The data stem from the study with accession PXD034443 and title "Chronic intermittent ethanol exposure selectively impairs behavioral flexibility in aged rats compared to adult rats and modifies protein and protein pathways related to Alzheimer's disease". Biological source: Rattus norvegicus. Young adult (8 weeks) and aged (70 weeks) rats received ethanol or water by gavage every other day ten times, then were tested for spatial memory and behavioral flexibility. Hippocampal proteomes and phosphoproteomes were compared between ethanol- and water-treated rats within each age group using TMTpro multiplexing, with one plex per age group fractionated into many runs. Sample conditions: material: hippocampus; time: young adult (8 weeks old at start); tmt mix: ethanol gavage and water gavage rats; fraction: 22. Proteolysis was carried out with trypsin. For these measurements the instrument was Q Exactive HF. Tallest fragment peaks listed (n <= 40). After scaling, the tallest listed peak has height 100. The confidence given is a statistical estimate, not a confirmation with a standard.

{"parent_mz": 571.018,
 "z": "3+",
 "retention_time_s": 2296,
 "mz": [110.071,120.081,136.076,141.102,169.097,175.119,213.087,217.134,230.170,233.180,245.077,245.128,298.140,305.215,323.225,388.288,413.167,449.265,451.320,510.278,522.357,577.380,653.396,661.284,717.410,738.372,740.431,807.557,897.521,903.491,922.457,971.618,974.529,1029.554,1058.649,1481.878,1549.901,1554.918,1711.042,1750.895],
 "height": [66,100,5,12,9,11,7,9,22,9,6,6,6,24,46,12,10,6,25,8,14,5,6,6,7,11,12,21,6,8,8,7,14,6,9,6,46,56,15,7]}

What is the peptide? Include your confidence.
(tmtpro)-K(tmtpro)AYSMAK(tmtpro) 99%

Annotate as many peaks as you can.
136.08 imm(Y)
305.22 whole tag
451.32 y1
522.36 y2
653.40 y3
740.43 y4
903.49 y5
971.62 b3
974.53 y6
1058.65 b4
1711.04 precursor

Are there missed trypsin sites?
The count is 1, after K1.

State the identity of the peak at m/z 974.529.
Ion y6 is the peak at m/z 974.529: the last 6 residues (AYSMAK), charge 1+.

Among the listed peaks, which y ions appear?
y1, y2, y3, y4, y5 and y6.